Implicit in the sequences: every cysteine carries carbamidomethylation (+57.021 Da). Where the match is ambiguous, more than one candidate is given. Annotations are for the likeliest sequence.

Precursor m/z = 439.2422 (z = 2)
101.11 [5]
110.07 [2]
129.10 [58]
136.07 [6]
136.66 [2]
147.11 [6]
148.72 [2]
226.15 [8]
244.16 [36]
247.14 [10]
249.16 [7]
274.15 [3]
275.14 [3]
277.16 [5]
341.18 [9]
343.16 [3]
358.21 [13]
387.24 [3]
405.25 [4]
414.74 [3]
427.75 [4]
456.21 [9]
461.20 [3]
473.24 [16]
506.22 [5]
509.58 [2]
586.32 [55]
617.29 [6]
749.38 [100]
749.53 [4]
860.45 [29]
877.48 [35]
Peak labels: {"147.11": "y1 +K", "244.16": "y2 +P", "358.21": "y3 +N", "473.24": "y4 +D", "586.32": "y5 +I", "749.38": "y6 +Y", "405.25": "b3 +KYI", "129.10": "y1-H2O", "226.15": "y2-H2O", "341.18": "y3-NH3", "456.21": "y4-NH3", "274.15": "b2-H2O", "275.14": "b2-NH3", "387.24": "b3-H2O", "617.29": "b5-NH3", "101.11": "a1", "877.48": "precursor", "249.16": "int. YI-CO", "277.16": "int. YI", "343.16": "int. IDN", "506.22": "int. YIDN", "136.07": "Imm-Y"}
Putative IDs:
1. KYIDNPK, almost certain
Mass error: -0.8 ppm | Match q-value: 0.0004 | Source protein: ATP-dependent RNA helicase DDX1 (DDX1, Q92499) | Position in protein: 311-317 | Order taken from the database: none

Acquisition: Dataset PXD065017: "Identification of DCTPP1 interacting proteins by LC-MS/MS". Sample: Homo sapiens. Experimental condition: strain: HTR-8/SVneo; material: cell lysate; treatment: anti-HA immunoprecipitation; extract: anti-HA immunoprecipitate, in-gel tryptic digest. Digestion protease: trypsin. Which instrument? Orbitrap Eclipse. Multiply charged fragments may be listed at their singly charged m/z, since the data were charge-deconvoluted.